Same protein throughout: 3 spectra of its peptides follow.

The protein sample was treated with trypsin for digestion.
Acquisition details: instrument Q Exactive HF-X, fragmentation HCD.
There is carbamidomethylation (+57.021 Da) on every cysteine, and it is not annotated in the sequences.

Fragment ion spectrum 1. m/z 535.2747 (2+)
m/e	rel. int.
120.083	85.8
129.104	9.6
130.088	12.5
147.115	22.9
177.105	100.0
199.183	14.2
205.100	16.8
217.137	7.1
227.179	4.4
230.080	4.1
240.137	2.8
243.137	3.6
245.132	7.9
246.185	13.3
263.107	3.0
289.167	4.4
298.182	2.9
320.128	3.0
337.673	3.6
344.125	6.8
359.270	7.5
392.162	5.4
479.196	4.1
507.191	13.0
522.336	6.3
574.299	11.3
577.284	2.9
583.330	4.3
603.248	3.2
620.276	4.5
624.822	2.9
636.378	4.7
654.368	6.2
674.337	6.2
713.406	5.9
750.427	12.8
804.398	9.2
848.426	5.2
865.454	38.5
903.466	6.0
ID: GFDNNYLVK
Match confidence: strong, 90%
Peak annotations:
120.083: imm(F)
129.104: y1-H2O
130.088: y1-NH3
147.115: y1
177.105: a2
205.100: b2
230.080: int. DN
246.185: y2
263.107: int. FD
320.128: b3
344.125: int. DNN
359.270: y3
392.162: int. NNY
507.191: int. DNNY
522.336: y4
636.378: y5
750.427: y6
848.426: y7-NH3
865.454: y7

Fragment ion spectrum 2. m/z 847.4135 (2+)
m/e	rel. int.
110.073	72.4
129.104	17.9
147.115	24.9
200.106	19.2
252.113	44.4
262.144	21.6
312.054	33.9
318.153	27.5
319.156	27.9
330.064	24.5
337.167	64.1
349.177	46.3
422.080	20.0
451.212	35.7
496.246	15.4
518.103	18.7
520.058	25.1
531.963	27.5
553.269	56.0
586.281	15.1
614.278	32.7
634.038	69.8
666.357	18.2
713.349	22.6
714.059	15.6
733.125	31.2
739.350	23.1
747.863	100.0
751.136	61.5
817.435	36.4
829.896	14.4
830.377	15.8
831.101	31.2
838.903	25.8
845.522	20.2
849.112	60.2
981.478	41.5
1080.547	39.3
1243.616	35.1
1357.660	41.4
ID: AQHNYVNNSLGFSDK
Match confidence: very strong, 99%
Peak annotations:
110.073: imm(H)
129.104: y1-H2O
147.115: y1
200.106: b2
252.113: int. HN
262.144: y2
319.156: b3-H2O
337.167: b3
349.177: y3
451.212: b4
496.246: y4
553.269: y5
586.281: a5
614.278: b5
666.357: y6
713.349: b6
739.350: y13-NH3²⁺
747.863: y13²⁺
838.903: parent-NH3²⁺
981.478: y9
1080.547: y10
1243.616: y11
1357.660: y12

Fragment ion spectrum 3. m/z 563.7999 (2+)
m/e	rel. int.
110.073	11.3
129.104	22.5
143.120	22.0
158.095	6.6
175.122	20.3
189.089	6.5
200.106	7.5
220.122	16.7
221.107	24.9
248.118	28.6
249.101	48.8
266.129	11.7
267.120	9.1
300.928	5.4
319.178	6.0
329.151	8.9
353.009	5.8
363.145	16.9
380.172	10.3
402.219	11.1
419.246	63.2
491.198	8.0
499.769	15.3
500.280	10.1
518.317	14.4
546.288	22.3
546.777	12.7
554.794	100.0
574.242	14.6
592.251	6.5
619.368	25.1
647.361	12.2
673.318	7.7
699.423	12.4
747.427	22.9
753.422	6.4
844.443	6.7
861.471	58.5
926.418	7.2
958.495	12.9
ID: QHNQTVPFR
Match confidence: very strong, 99%
Peak annotations:
110.073: imm(H)
158.095: y1-NH3
175.122: y1
248.118: b2-H2O
249.101: b2-NH3
266.129: b2
363.145: b3-NH3
380.172: b3
402.219: y3-NH3
419.246: y3
499.769: y8²⁺
518.317: y4
554.794: parent-H2O²⁺
592.251: b5-NH3
619.368: y5
747.427: y6
844.443: y7-NH3
861.471: y7

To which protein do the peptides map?
Lipoteichoic acid synthase (ltaSB, A0A1D2LX46, Brochothrix thermosphacta).

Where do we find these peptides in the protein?
GFDNNYLVK (188-196), QHNQTVPFR (558-566), AQHNYVNNSLGFSDK (602-616).

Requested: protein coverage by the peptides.
Sequence coverage: 33/657 residues, 5%.